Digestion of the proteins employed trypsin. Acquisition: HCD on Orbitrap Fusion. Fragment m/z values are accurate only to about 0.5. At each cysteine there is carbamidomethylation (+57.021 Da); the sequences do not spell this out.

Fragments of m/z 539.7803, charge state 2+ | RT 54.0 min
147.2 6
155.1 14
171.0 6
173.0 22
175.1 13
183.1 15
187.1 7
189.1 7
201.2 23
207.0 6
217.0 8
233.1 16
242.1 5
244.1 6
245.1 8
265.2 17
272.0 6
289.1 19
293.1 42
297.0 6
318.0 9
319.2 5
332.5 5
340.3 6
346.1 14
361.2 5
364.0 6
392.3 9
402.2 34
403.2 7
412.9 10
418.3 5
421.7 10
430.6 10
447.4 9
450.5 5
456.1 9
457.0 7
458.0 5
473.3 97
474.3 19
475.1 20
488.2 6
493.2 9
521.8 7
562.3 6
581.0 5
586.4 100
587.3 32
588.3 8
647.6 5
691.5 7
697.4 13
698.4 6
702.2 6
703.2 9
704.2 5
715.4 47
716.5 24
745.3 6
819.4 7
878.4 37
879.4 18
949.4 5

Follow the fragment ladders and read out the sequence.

A neutral mass of 1077.546 Da follows from the precursor at m/z 539.7803 with charge 2+.

y ions in order from the C-terminus, measured from water plus a proton (19.018):
y1 175.1: +156.1 = R
y2 289.1: +114.0 = N
y3 402.2: +113.1 = L/I
y4 473.3: +71.1 = A
y5 586.4: +113.1 = L/I
y6 715.4: +129.0 = E
y7 878.4: +163.0 = Y
Spacing between the final y ion and MH+: 200.2 = a gap, perhaps A + E, or L/I + S, or T + V

Take a proton (1.007) as the start and read the b series from the N-terminus:
b2 201.2: +200.2 = a gap, perhaps A + E, or L/I + S, or T + V
b3 364.0: +162.8 = Y
b4 493.2: +129.2 = E

Partial sequence: [200.2]YELALNR. Mass does not tell L from I, so L stands for either.

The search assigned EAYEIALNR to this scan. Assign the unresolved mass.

EA accounts for the 200.2 gap (calc. 200.080).
Calculated mass 1077.545 Da; observed 1077.546 Da.

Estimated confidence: firm
What each peak is: a(2) at 173.0, y(1) at 175.1, b(2)-H2O at 183.1, b(2) at 201.2, y(2)-NH3 at 272.0, y(2) at 289.1, b(3)-H2O at 346.1, b(3) at 364.0, y(3) at 402.2, y(3) iso1 at 403.2, y(4) at 473.3, y(4) iso1 at 474.3, b(4)-H2O at 475.1, b(4) at 493.2, y(5) at 586.4, y(5) iso1 at 587.3, y(6)-H2O at 697.4, y(6) at 715.4, y(6) iso1 at 716.5, y(7) at 878.4, y(7) iso1 at 879.4